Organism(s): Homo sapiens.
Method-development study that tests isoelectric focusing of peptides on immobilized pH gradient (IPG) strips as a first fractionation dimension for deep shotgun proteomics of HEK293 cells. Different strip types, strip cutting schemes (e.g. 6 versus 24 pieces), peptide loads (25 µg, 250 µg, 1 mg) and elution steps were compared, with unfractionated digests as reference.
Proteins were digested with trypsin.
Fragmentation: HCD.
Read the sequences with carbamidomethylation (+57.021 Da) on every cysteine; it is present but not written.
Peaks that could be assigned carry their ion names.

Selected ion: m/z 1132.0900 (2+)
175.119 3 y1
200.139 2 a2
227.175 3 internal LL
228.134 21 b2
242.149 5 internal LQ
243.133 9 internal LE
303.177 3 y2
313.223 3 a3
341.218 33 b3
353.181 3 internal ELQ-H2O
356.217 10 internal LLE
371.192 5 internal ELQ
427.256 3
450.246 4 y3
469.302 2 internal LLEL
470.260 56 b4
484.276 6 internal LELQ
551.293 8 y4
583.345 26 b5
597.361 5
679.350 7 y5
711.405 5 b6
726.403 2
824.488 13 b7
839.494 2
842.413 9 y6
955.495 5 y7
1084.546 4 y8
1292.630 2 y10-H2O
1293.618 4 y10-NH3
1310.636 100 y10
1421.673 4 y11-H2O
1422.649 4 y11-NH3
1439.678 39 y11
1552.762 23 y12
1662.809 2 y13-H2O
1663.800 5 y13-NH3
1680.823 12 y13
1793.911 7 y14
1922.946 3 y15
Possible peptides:
1. (+43.01)-ALLELQLEPEELYQTFQR, probability 99%
Elemental formula: C102H159N25O33; Monoisotopic mass: 2262.1532 Da; Bond coverage: 15 of 17; From protein: Elongation factor 2 (EEF2, P13639); Residues: 163-180; Organism: Homo sapiens